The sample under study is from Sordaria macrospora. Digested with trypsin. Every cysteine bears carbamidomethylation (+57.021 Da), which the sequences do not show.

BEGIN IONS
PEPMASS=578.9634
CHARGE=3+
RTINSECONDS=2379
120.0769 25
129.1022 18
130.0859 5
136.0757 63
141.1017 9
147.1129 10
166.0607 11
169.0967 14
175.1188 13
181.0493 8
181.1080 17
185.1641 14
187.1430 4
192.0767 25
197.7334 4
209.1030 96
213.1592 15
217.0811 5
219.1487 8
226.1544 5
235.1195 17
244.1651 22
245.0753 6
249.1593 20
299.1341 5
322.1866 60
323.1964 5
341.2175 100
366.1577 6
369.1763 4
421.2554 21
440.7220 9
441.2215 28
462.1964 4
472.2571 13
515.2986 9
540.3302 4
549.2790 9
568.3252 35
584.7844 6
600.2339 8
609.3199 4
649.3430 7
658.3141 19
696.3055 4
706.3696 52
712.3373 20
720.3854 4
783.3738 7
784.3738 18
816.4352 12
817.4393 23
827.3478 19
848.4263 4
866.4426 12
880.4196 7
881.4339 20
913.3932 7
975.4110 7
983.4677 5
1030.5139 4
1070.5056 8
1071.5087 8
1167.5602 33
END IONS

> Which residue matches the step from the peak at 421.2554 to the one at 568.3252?
Here the gap is 147.0698, a match for phenylalanine (F) with its residue mass of 147.0684.

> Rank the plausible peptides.
* AHLVFPSNYPHMPPK (0.99)

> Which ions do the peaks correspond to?
341.2175 y3 | 209.1030 b2 | 136.0757 Imm-Y | 322.1866 b3 | 706.3696 y6 | 568.3252 b5 | 1167.5602 y10 | 244.1651 y2 | 421.2554 b4 | 129.1022 y1-H2O | 235.1195 int. PH | 181.1080 a2 | 213.1592 int. LV | 185.1641 int. LV-CO | 472.2571 y4 | 866.4426 b8 | 147.1129 y1 | 1071.5087 y9 isotope | 1070.5056 y9 | 366.1577 int. PHM | 299.1341 int. PSN | 130.0859 y1-NH3 | 226.1544 y2-H2O | 983.4677 y8 | 540.3302 a5 | 609.3199 y5 | 462.1964 int. PSNY | 696.3055 int. PSNYPH

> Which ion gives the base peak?
The annotation at m/z 341.2175 is y3, which stands for the last 3 residues (PPK), charge 1+.

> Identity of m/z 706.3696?
m/z 706.3696 corresponds to y6, i.e. the last 6 residues (PHMPPK), charge 1+.

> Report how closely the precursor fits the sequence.
The calculated m/z equals 578.9643; accordingly, the error equals -1.6 ppm.

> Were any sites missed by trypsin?
Zero missed sites.